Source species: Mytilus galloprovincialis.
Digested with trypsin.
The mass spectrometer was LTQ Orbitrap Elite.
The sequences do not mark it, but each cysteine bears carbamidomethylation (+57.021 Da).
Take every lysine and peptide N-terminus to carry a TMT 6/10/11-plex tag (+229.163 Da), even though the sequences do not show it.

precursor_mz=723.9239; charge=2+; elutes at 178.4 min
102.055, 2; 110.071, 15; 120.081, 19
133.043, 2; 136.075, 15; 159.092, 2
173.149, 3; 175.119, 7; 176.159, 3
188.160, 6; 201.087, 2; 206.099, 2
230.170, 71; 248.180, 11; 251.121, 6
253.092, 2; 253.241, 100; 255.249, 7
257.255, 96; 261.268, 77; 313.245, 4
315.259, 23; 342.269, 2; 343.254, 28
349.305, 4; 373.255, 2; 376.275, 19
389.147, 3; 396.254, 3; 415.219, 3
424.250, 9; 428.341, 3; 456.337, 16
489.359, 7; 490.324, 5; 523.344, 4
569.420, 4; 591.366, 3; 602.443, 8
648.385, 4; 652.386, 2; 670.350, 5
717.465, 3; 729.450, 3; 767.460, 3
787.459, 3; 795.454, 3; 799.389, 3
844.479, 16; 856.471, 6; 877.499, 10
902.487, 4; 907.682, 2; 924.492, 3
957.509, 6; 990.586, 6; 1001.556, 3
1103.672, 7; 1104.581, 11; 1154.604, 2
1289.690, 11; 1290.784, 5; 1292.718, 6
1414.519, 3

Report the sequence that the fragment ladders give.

Precursor m/z 723.9239 at 2+ works out to 1445.833 Da neutral mass.

Reading from the C-terminal end, the y series starts at water plus a proton (19.018):
y1 376.275: +357.257 = K(+229.16)
y2 523.344: +147.069 = F
y3 652.386: +129.042 = E
y5 856.471: +204.085 = possibly F + G
y6 957.509: +101.038 = T
y7 1104.581: +147.072 = F
From the last y ion to the whole peptide (MH+): 342.26 = L/I with the terminal +229.16

Starting from a proton (1.007), the b series reads from the N-terminus:
b1 343.254: +342.247 = L/I with the terminal +229.16
b2 490.324: +147.070 = F
b3 591.366: +101.042 = T
b4 648.385: +57.019 = G
b5 795.454: +147.069 = F
b6 924.492: +129.038 = E
The whole peptide (MH+ - H2O) lies 504.34 above the last b ion, matching possibly F + K(+229.16)

Spectrum assigned to LFTGFEFK (calc. 1445.832 Da). The masses do not tell L from I, so that choice is not read from the ladders.

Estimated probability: 0.99
Fragment annotation:
cleaved tag 230.170
b1 343.254
a1 315.259
imm. F 120.081
y1 376.275
y7 1104.581
y6 957.509
y5 856.471
b2 490.324
y2 523.344
b4 648.385
b6 924.492
a5 767.460
b5 795.454
b3 591.366
y3 652.386
imm. E 102.055